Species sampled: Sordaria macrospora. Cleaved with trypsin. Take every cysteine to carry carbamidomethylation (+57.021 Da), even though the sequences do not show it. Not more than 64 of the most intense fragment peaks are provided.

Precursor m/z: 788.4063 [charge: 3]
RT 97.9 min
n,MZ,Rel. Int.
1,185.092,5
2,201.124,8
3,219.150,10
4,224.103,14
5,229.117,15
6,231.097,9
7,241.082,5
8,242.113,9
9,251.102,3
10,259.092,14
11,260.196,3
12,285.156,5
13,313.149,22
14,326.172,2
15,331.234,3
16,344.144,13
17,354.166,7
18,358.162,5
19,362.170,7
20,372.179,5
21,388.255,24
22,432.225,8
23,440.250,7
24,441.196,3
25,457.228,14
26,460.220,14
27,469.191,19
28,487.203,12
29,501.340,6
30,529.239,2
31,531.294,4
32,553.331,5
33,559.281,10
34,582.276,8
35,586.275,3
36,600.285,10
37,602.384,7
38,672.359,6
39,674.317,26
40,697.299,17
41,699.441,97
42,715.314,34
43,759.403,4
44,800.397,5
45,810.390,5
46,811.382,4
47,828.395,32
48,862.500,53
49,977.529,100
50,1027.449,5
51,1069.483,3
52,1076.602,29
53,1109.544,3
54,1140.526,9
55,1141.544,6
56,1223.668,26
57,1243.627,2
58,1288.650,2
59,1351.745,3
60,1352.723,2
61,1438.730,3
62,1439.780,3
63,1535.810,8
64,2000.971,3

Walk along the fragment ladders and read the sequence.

With m/z 788.4063 and charge 3+, the precursor has a neutral mass of 2362.197 Da.

From a start of water plus a proton (19.018), the y ions read from the C-terminal end:
y2 260.196: +241.178 = possibly K + L/I (order not shown)
y3 331.234: +71.038 = A
y4 388.255: +57.021 = G
y5 501.340: +113.085 = L/I
y6 602.384: +101.044 = T
y7 699.441: +97.057 = P
y8 862.500: +163.059 = Y
y9 977.529: +115.029 = D
y10 1076.602: +99.073 = V
y11 1223.668: +147.066 = F
y 1535.810: +312.142 = an unresolved gap
End of the y ladder to MH+: 827.39 = an unresolved gap

Start at 1.007 (a proton) and follow the b series from the N-terminus:
b2 259.092: +258.085 = perhaps E + E
b3 372.179: +113.087 = L/I
b4 487.203: +115.024 = D
b5 600.285: +113.082 = L/I
b6 715.314: +115.029 = D
b7 828.395: +113.081 = L/I
b 1140.526: +312.131 = an unresolved gap

Together the steps give [258.085]LDLDL[312.131]FVDYPTLGA[241.178], with each open stretch written as its mass. Any L could be I.

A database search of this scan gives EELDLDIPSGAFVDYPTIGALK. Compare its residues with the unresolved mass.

EE accounts for the 258.085 gap (calc. 258.085).
PSGA accounts for the 312.131 gap (calc. 312.143).
LK accounts for the 241.178 gap (calc. 241.179).
The whole peptide comes to 2362.194 Da, against 2362.197 measured.

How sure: very high, 99%
Annotation: 260.20 = y2; 331.23 = y3; 388.26 = y4; 501.34 = y5; 602.38 = y6; 699.44 = y7; 862.50 = y8; 977.53 = y9; 1076.60 = y10; 1223.67 = y11; 1535.81 = y15; 259.09 = b2; 372.18 = b3; 487.20 = b4; 600.29 = b5; 715.31 = b6; 828.40 = b7; 1140.53 = b11; 759.40 = y15-H2O^2; 241.08 = b2-H2O; 354.17 = b3-H2O; 469.19 = b4-H2O; 582.28 = b5-H2O; 697.30 = b6-H2O; 810.39 = b7-H2O; 231.10 = a2; 185.09 = internal PS; 201.12 = internal LD-CO; 224.10 = internal PSG-H2O; 229.12 = internal LD; 242.11 = internal PSG; 313.15 = internal PSGA; 326.17 = internal DIP; 344.14 = internal DLD; 358.16 = internal ELD; 362.17 = internal FVD; 440.25 = internal PTIGA; 457.23 = internal LDLD; 460.22 = internal PSGAF; 553.33 = internal PTIGAL